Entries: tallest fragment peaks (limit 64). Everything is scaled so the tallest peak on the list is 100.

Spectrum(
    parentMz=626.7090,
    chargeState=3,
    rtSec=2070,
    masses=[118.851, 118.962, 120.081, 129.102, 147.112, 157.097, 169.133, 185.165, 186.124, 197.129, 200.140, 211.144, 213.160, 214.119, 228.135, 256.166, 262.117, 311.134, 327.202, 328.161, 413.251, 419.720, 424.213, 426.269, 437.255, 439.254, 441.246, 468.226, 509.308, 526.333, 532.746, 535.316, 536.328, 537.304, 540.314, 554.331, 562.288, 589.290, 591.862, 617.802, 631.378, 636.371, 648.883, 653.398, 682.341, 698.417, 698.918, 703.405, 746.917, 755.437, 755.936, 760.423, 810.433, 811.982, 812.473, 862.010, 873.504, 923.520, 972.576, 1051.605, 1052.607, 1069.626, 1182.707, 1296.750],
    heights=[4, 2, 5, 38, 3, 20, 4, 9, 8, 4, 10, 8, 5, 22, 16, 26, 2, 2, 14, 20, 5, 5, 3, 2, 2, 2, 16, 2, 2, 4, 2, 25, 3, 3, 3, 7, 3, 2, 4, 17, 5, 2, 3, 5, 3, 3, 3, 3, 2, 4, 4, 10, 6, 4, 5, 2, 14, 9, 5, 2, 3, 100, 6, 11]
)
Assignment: GVVLNVNIPVIENEKIK (confidence 0.99)
Modifications: none
Calculated mass: 1877.0986 Da
Mass error: +3.5 ppm
Share of listed intensity explained: 80%
Backbone bonds with an ion: 12 of 16
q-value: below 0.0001
Organism: Cellulophaga lytica
Observed mass: 1877.105 Da
Residues the ladder does not order: G1-V2, N13-I16
Peak labels:
147.112 → y1
631.378 → y5
760.423 → y6
873.504 → y7
437.255 → y7(2+)
972.576 → y8
1069.626 → y9
535.316 → y9(2+)
1182.707 → y10
591.862 → y10(2+)
1296.750 → y11
648.883 → y11(2+)
698.417 → y12(2+)
755.437 → y13(2+)
811.982 → y14(2+)
157.097 → b2
256.166 → b3
1051.605 → y9-H2O
1052.607 → y9-NH3
746.917 → y13-NH3(2+)
129.102 → a2
169.133 → internal PV-CO
185.165 → internal VL-CO
186.124 → internal NV-CO
197.129 → internal PV
200.140 → internal LN-CO
211.144 → internal IP
213.160 → internal VL
214.119 → internal NV
228.135 → internal LN
327.202 → internal VLN
328.161 → internal NVN
426.269 → internal VVLN
439.254 → internal PVIE
441.246 → internal LNVN
682.341 → internal PVIENE
698.918 → y12(2+) 13C
755.936 → y13(2+) 13C

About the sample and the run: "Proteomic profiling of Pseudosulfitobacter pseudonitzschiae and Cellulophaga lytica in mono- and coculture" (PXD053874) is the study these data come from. The study's record names Cellulophaga lytica and Pseudosulfitobacter pseudonitzschiae. Conditions of this sample: material: cells from agar colonies; medium: RMAR agar (1.2% agar). The digestion used trypsin. Tandem mass spectra were obtained on Orbitrap Exploris 480 by means of HCD fragmentation.